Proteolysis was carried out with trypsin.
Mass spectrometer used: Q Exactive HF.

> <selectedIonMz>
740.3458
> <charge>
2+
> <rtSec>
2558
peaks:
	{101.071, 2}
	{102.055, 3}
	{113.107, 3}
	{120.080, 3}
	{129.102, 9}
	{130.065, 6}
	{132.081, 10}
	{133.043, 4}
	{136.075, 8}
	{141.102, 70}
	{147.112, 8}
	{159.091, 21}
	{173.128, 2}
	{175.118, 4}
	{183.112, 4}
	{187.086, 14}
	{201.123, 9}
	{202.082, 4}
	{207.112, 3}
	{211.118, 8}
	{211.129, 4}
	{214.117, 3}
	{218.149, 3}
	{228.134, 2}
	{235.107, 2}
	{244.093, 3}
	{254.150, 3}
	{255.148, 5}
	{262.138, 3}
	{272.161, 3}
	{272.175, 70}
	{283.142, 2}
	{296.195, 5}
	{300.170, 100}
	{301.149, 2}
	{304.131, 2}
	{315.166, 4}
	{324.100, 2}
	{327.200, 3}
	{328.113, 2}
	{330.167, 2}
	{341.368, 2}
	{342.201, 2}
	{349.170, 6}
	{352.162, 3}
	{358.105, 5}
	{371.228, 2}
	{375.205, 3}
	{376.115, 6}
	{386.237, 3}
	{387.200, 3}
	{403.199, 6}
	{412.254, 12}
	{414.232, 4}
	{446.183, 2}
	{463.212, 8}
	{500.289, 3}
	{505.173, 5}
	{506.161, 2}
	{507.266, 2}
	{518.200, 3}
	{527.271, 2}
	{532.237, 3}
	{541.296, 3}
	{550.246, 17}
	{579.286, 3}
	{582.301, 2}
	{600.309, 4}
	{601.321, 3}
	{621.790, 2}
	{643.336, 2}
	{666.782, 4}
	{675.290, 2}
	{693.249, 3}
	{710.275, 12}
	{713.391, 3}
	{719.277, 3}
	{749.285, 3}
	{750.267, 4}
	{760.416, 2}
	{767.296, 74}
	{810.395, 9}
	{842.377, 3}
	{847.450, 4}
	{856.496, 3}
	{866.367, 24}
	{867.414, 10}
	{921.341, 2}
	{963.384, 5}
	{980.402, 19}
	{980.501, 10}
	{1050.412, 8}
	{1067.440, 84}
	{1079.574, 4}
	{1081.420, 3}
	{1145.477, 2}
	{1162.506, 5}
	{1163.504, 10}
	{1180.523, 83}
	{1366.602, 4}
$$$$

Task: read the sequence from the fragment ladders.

In neutral form, the 2+ precursor at m/z 740.3458 has a mass of 1478.677 Da.

y series, C-terminal end first, starting from the mass of water plus a proton (19.018):
y1 147.112: +128.094 = K
y2 262.138: +115.026 = D
y3 349.170: +87.032 = S
y4 463.212: +114.042 = N
y5 550.246: +87.034 = S
y6 710.275: +160.029 = C(+57.02)
y7 767.296: +57.021 = G
y8 866.367: +99.071 = V
y9 980.402: +114.035 = N
y10 1067.440: +87.038 = S
y11 1180.523: +113.083 = L/I
y12 1366.602: +186.079 = W
Step from the final y ion to the whole peptide (MH+): 113.08 = L/I

b series, reading in from the N-terminus, initial value a proton (1.007):
b2 300.170: +299.163 = a gap that may be L/I + W (this step gives no order)
b4 500.289: +200.119 = a gap that may be L/I + S, or T + V (this step gives no order)
b6 713.391: +213.102 = a gap that may be N + V (this step gives no order)

Sequence matched: IWLSNVGC[Carbamidomethyl]SNSDK (theoretical mass 1478.682 Da). These steps cannot tell L from I.

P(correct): 99%
Interpreted peaks:
ion	m/z
y1-18	129.102
immonium C(cam)	133.043
y1	147.112
immonium W	159.091
internal-LS-28	173.128
internal-LS-18	183.112
internal-LS	201.123
internal-SN	202.082
internal-NV	214.117
y2	262.138
a2	272.175
internal-SNV-18	283.142
b2	300.170
internal-SNV	301.149
internal-LSN	315.166
y3	349.170
internal-WLS	387.200
internal-LSNV	414.232
y4-17	446.183
y4	463.212
b4	500.289
y5-18	532.237
y5	550.246
y12-17(2+)	675.290
y6-17	693.249
y6	710.275
b6	713.391
y7-18	749.285
y7-17	750.267
y7	767.296
y8	866.367
y9-17	963.384
y9	980.402
y10-17	1050.412
y10	1067.440
y11-18	1162.506
y11-17	1163.504
y11	1180.523
y12	1366.602